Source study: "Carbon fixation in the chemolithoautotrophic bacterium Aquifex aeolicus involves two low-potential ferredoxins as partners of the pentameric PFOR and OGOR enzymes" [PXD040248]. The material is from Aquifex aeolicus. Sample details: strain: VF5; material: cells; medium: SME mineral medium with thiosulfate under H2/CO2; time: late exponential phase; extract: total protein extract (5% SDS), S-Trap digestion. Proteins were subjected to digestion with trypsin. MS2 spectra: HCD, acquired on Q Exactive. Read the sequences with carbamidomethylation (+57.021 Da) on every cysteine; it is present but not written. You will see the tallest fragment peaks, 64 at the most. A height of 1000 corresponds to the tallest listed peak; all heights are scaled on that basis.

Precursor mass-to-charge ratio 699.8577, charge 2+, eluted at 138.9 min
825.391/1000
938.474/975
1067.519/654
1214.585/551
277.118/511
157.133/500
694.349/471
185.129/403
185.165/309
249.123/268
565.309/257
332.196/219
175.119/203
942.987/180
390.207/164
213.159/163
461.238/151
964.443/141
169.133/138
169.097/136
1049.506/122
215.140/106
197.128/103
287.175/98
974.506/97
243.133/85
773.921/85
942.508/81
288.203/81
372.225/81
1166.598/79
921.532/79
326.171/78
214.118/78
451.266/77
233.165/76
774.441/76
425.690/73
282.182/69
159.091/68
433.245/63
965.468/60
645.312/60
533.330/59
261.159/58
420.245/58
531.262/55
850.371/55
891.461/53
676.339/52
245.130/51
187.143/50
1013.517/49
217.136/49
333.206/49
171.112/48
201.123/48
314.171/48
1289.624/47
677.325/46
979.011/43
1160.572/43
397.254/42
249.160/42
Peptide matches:
1) ALFELMENYIR: 99%
PTMs: none
Elemental formula: C64H99N15O18S
Error: -0.3 ppm
Share of listed intensity explained: 68%
Taxon: Aquifex aeolicus
Observed mass: 1397.701 Da
Residues whose order the peaks leave open: A1-L2
Fragment ions: y1 at 175.119, y2 at 288.203, y3 at 451.266, y4 at 565.309, y5 at 694.349, y6 at 825.391, y7 at 938.474, y8 at 1067.519, y9 at 1214.585, b2 at 185.129, b3 at 332.196, b4 at 461.238, y5-H2O at 676.339, y5-NH3 at 677.325, y8-H2O at 1049.506, a2 at 157.133, a4 at 433.245, internal-EL-CO at 215.140, internal-LM-CO at 217.136, internal-LF-CO at 233.165, internal-EL at 243.133, internal-LM at 245.130, internal-FE-CO at 249.123, internal-LF at 261.159, internal-FE at 277.118
Probably co-isolated: VNALNEHGEPVELTLEGFPAIVFQHELDHLK, 5+, precursor 699.96. Ions: b2 at 214.118, y3 at 397.254, b9 at 964.443, b11 at 1160.572, y9 at 1166.598